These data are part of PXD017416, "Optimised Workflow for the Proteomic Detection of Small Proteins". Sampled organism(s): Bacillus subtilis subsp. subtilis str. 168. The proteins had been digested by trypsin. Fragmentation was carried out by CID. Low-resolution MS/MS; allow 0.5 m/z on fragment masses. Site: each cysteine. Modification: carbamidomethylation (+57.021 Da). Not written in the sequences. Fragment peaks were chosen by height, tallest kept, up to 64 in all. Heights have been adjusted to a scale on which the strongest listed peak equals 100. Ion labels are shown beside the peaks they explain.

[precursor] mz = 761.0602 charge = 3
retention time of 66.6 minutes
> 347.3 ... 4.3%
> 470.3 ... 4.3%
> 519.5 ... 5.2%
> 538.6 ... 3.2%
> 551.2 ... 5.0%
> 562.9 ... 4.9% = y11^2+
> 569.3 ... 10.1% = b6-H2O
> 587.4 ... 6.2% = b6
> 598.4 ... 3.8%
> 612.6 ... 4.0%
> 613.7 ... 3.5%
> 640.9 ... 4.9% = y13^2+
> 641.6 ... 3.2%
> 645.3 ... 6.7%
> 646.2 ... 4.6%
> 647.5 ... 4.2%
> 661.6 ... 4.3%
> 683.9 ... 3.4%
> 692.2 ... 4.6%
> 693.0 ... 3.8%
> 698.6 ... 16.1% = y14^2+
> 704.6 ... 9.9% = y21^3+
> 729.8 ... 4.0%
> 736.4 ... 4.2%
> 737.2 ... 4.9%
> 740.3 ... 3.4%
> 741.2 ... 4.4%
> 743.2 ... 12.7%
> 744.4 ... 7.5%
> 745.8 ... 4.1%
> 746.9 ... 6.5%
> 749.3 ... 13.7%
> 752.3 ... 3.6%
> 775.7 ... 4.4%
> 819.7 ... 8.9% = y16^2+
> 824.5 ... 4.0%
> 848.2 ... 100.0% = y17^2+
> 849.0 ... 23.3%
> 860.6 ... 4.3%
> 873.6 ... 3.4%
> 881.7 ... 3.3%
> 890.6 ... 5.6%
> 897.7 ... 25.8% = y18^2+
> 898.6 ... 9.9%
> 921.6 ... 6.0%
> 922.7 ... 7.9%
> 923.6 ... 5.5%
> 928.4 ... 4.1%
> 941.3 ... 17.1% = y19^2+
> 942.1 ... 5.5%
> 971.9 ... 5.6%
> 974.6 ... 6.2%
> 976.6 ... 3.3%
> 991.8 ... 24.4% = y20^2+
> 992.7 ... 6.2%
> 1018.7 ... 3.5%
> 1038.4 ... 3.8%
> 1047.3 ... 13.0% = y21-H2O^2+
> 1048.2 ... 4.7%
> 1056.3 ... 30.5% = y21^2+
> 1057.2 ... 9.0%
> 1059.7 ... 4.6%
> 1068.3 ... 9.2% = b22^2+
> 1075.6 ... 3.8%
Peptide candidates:
1. AVETSVGELDGVSAVHVNLEAGK | very high, 99%
Calculated monoisotopic mass: 2280.1598 Da
Matched intensity: 51%
Cleavages seen: 10 of 22
Organism: Bacillus subtilis
Stretches of unproven order: A1-V2, E8-L9, G11-V12, S13-G22